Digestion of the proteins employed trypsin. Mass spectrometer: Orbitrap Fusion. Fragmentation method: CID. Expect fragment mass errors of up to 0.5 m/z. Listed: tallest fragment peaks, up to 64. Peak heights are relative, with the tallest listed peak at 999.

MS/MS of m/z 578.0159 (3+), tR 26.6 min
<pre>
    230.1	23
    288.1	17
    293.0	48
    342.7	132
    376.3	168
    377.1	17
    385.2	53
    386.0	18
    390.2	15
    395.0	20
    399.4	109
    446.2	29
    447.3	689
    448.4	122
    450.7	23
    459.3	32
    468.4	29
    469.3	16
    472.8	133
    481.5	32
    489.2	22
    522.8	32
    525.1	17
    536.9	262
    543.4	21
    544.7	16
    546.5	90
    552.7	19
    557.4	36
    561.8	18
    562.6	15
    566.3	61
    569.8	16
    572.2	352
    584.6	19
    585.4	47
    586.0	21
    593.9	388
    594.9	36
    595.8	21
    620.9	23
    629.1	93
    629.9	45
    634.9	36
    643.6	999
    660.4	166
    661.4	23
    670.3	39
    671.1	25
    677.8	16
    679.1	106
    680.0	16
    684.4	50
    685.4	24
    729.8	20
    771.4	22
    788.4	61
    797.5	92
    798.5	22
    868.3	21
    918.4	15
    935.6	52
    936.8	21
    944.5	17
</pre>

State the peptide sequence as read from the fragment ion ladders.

The precursor, m/z 578.0159 with charge state 3+, has neutral mass 1731.026 Da.

The y series is read from the C-terminus and starts from water plus a proton (19.018):
y1 376.3: +357.3 = K(+229.16)
y2 447.3: +71.0 = A
y3 546.5: +99.2 = V
y4 660.4: +113.9 = N
y5 788.4: +128.0 = Q
y6 935.6: +147.2 = F
Gap from the last y ion to MH+: 796.4 = an open gap

b series, reading in from the N-terminus, initial value a proton (1.007):
b(n) 585.4: +584.4 = an open gap
b(n) 684.4: +99.0 = V
b(n) 797.5: +113.1 = L/I

Reading, N- to C-terminus: {584.4}VLFQNVAK(tmt) (unresolved stretches are given as masses). Each L may be isoleucine.

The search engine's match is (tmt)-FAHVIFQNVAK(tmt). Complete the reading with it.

Gap 584.4 -> (tmt)-FAH (584.327)
The whole peptide comes to 1731.024 Da, against 1731.026 measured.

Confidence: very high, 99%
Labelled peaks:
  643.6 b9++
  447.3 y2
  593.9 b8++
  572.2 parent-H2O+++
  536.9 b7++
  376.3 y1
  660.4 y4
  472.8 b6++
  342.7 b4++
  448.4 y2 iso1
  399.4 b5++
  679.1 b10++
  797.5 b5
  546.5 y3
  788.4 y5
  935.6 y6
  684.4 b4
  585.4 b3
  557.4 a3
  468.4 y6++
  685.4 b4 iso1
  661.4 y4 iso1
  798.5 b5 iso1
  377.1 y1 iso1